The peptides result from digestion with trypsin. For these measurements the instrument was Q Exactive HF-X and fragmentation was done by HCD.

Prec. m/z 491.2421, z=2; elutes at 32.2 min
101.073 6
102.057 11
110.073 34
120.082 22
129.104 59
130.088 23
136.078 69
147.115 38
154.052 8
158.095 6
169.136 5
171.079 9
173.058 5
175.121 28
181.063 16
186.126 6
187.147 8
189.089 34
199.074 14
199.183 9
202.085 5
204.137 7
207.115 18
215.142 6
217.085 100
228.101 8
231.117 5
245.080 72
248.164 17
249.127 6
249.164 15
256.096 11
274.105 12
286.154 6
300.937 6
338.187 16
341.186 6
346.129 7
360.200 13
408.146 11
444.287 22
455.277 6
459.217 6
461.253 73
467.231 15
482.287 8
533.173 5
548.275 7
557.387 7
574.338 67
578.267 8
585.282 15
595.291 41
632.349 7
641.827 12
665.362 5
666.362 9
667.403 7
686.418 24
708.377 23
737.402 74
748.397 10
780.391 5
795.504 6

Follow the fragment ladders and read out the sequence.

The neutral mass calculated from the precursor m/z 491.2421 and charge 2+ is 980.470 Da.

y fragments, read from the C-terminus, starting with one water and one proton (19.018):
y1 175.121: +156.103 = R
y2 338.187: +163.066 = Y
y3 467.231: +129.044 = E
y4 595.291: +128.060 = Q
y5 708.377: +113.086 = L/I
From the final y ion to the full peptide (MH+): 273.10 = a gap that could be S + W

With a proton (1.007) as the starting point, the b ladder from the N-terminus reads:
b2 173.058: +172.051 = a gap that could be D + G
b3 274.105: +101.047 = T

What the steps support is {172.051}TLQEYR; they leave the rest open. Mass does not tell L from I, so L stands for either.

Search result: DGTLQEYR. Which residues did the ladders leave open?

The gap of 172.051 is DG, calculated 172.048.
Its calculated mass is 980.456 Da, and the precursor gives 980.470.

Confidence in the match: confident, 99%
Explained peaks: 175.121 = y1, 338.187 = y2, 467.231 = y3, 595.291 = y4, 708.377 = y5, 173.058 = b2, 274.105 = b3, 158.095 = y1-NH3, 578.267 = y4-NH3, 256.096 = b3-H2O, 101.073 = imm. Q, 102.057 = imm. E, 136.078 = imm. Y